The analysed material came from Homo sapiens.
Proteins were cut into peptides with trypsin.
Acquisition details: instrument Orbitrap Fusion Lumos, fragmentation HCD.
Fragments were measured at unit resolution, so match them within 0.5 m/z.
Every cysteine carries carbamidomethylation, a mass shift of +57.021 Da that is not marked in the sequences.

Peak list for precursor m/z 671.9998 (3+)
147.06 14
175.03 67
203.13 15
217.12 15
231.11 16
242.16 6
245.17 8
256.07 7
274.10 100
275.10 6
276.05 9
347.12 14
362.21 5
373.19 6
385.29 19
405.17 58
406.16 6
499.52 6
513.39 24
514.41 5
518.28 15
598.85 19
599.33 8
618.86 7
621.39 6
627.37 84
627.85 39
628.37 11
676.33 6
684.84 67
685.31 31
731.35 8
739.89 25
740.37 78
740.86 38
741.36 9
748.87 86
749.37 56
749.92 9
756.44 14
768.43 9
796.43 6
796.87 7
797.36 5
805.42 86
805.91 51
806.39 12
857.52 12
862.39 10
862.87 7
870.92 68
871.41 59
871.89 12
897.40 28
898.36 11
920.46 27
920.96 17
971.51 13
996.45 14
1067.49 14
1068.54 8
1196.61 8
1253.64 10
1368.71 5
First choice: (carb)-MVMIQDGPQNTGADKPLR (80%) or other (20%)
Peak labels: b2 = 274.10 | y14 2+ = 748.87 | y15 2+ = 805.42 | y12 2+ = 627.37 | y16 2+ = 870.92 | y13 2+ = 684.84 | b1 or y1 = 175.03 | b3 = 405.17 | b8-H2O = 897.40 | b17 2+ or y17 2+ = 920.46 | y14-H2O 2+ = 739.89 | y4 = 513.39 | y11 2+ = 598.85 | y3 = 385.29 | b3 2+ = 203.13 | b4 = 518.28 | y7 = 756.44 | a1 = 147.06 | y9 = 971.51 | y8 = 857.52 | y5 = 628.37 | y16-NH3 2+ or y16-H2O 2+ = 862.39 | y12 = 1253.64 | y11 = 1196.61 | b2-H2O = 256.07 | b3 iso1 = 406.16 | y15-H2O 2+ = 796.43 | y13 = 1368.71 | y4 iso1 = 514.41